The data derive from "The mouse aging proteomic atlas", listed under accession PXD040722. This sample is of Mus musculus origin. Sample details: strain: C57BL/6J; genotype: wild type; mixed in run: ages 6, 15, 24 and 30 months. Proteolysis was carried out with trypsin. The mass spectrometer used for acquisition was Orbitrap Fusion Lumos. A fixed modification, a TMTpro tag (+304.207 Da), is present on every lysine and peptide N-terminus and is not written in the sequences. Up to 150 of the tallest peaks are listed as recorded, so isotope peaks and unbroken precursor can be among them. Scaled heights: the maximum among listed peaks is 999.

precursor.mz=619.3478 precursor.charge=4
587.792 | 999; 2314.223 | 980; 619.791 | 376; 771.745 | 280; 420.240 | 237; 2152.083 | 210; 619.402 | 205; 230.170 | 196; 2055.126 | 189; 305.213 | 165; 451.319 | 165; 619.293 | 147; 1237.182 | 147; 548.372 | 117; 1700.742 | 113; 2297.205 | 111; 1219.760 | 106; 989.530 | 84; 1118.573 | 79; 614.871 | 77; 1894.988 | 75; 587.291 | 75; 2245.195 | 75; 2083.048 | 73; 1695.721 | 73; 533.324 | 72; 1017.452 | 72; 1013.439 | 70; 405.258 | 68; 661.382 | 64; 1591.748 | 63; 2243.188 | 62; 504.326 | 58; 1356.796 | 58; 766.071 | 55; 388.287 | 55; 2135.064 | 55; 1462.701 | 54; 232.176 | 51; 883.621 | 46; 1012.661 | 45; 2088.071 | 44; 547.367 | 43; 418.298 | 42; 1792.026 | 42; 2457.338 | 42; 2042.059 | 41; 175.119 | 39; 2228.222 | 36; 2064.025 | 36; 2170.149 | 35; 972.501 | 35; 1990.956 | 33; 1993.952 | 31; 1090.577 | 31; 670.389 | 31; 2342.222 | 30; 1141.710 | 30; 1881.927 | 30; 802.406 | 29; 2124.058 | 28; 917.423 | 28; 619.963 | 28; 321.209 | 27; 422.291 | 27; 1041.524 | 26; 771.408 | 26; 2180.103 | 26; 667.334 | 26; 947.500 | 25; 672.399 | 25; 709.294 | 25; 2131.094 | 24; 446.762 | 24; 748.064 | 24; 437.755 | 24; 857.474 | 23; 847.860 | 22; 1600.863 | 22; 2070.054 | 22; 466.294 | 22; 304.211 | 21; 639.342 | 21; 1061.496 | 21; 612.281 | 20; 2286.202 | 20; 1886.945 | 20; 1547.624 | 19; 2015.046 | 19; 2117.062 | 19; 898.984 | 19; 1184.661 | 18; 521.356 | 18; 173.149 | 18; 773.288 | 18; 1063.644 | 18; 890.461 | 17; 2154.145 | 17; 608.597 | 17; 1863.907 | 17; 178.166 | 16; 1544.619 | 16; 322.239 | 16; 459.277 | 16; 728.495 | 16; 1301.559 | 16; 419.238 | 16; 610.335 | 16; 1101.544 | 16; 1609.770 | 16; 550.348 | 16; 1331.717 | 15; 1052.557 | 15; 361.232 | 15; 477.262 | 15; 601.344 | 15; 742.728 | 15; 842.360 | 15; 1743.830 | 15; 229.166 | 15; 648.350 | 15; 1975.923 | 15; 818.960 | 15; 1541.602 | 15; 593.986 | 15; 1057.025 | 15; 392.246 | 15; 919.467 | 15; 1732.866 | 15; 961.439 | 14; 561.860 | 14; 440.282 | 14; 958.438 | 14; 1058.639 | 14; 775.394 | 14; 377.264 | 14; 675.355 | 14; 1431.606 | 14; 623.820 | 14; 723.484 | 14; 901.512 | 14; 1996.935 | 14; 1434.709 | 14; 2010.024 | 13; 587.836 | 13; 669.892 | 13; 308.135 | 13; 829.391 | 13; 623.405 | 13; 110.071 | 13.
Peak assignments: cleaved tag (305.213), a1 (392.246), b1 (420.240), b5++ (437.755), y1 (451.319), b2 (533.324), y5++ (614.871), b8++ (623.820), b3 (661.382), b9++ (667.334), y6-H2O++ (669.892), y6-NH3++ (670.389), b12+++ (675.355), b5-NH3 (857.474), y2 (883.621), y10-NH3++ (898.984), b6-NH3 (972.501), b6 (989.530), y3 (1012.661), a7 (1090.577), b7-NH3 (1101.544), b7 (1118.573), y4 (1141.710), y6 (1356.796), a10 (1434.709), b10 (1462.701), b11 (1591.748), y8 (1600.863), y12 (2055.126)
Sequence: DLQGRDEQSEEKK 99%
Theoretical neutral mass: 2473.3594 Da; Mass error: +1.1 ppm; Intensity explained: 20%; Bonds covered: 11 of 12; Species: Mus musculus; Residues whose order the peaks leave open: G4-R5